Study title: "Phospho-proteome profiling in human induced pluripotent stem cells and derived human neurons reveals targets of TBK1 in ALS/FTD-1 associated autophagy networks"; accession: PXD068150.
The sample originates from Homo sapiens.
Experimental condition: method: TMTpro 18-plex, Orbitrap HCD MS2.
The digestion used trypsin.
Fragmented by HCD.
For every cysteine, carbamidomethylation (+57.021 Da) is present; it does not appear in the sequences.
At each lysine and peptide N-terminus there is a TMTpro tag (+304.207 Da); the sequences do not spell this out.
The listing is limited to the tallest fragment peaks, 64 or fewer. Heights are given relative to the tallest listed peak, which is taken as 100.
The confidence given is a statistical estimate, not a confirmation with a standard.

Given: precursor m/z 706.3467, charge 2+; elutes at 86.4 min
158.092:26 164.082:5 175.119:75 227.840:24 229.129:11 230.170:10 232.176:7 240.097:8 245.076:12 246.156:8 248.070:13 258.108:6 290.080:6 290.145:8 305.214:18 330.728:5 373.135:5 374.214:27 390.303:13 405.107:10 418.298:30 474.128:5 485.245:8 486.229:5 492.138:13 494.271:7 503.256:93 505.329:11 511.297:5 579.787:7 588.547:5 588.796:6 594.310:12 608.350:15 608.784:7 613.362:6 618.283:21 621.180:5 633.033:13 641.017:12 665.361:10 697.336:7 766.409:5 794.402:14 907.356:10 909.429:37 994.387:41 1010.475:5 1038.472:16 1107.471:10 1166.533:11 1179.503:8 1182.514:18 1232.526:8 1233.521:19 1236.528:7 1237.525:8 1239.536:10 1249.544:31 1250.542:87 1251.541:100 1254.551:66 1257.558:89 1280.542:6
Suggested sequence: ISCEDEQAR
Confidence: 99%
Formula: C50[13C]7H95N15[15N]2O22S; Monoisotopic mass: 1410.6734 Da; Error: +3.9 ppm; Explained intensity: 44%; Bonds covered: 8 of 8; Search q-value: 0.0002; From protein: Tyrosine-protein phosphatase non-receptor type 12 (PTPN12, Q05209); Position in protein: 162-170; Organism: Homo sapiens
Fragment annotation:
503.256	y4
175.119	y1
994.387	y8
909.429	b5
418.298	b1
374.214	y3
158.092	y1-NH3
618.283	y5
305.214	cleaved tag
1038.472	b6
794.402	b4
390.303	a1
492.138	internal-SCED
229.129	y2-NH3
1166.533	b7
505.329	b2
907.356	y7
405.107	internal-CED
665.361	b3
246.156	y2
485.245	y4-H2O
697.336	precursor-H2O++
766.409	a4
373.135	internal-DEQ
486.229	y4-NH3
1010.475	a6